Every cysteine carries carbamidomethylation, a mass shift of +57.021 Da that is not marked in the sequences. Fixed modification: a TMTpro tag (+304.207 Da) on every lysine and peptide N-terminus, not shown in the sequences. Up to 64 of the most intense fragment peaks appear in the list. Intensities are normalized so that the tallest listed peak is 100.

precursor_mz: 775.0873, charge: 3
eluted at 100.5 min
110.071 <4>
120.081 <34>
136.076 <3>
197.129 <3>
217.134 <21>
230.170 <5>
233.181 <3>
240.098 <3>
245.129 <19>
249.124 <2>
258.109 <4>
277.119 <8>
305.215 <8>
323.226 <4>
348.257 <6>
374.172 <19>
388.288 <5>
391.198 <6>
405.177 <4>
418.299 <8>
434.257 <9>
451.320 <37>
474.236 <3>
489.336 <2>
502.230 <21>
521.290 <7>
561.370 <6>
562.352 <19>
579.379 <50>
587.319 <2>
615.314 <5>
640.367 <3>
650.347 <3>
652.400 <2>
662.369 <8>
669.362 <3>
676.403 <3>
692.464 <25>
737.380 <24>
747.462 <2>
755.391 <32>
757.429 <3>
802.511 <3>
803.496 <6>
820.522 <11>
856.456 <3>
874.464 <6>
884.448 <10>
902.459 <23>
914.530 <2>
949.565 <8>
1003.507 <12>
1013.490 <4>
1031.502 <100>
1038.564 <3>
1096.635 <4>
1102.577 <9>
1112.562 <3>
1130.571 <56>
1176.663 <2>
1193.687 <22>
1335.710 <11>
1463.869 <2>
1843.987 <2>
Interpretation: ESFSFEVPFEQIQK
P(correct): 0.99
Modified residues: only the fixed ones | Theoretical neutral mass: 2322.2393 Da | Error: +0.3 ppm | Intensity explained: 87% | Cleavages seen: 12 of 13 | Measured neutral mass: 2322.240 Da | Specificity: one end was not made by the enzyme | Order taken from the database: F3-S4
Labelled peaks:
| m/z | ion |
|---|---|
| 1031.50 | b6 |
| 1130.57 | b7 |
| 579.38 | y2 |
| 451.32 | y1 |
| 120.08 | imm F |
| 755.39 | b4 |
| 692.46 | y3 |
| 737.38 | b4-H2O |
| 902.46 | b5 |
| 1193.69 | y7 |
| 502.23 | internal PFEQ |
| 217.13 | internal PF-CO |
| 374.17 | internal PFE |
| 562.35 | y2-NH3 |
| 245.13 | internal PF |
| 1003.51 | a6 |
| 820.52 | y4 |
| 884.45 | b5-H2O |
| 1102.58 | a7 |
| 434.26 | b1 |
| 277.12 | internal FE |
| 305.22 | tag ion |
| 949.57 | y5 |
| 521.29 | b2 |
| 803.50 | y4-NH3 |
| 874.46 | a5 |
| 561.37 | y2-H2O |
| 615.31 | internal PFEQI |
| 258.11 | internal EQ |
| 405.18 | internal FEQ |
| 1096.64 | y6 |
| 1013.49 | b6-H2O |
| 240.10 | internal EQ-H2O |
| 802.51 | y4-H2O |
| 1112.56 | b7-H2O |
| 640.37 | a3 |
| 650.35 | b3-H2O |
| 197.13 | internal VP |
| 1176.66 | y7-NH3 |
| 249.12 | internal FE-CO |

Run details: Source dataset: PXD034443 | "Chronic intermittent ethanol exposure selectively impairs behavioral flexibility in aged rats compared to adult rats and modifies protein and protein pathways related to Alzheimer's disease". Source species: Rattus norvegicus. The sample: material: hippocampus; time: young adult (8 weeks old at start); tmt mix: ethanol gavage and water gavage rats; fraction: 3. The proteins had been digested by trypsin. For these measurements the instrument was Q Exactive HF.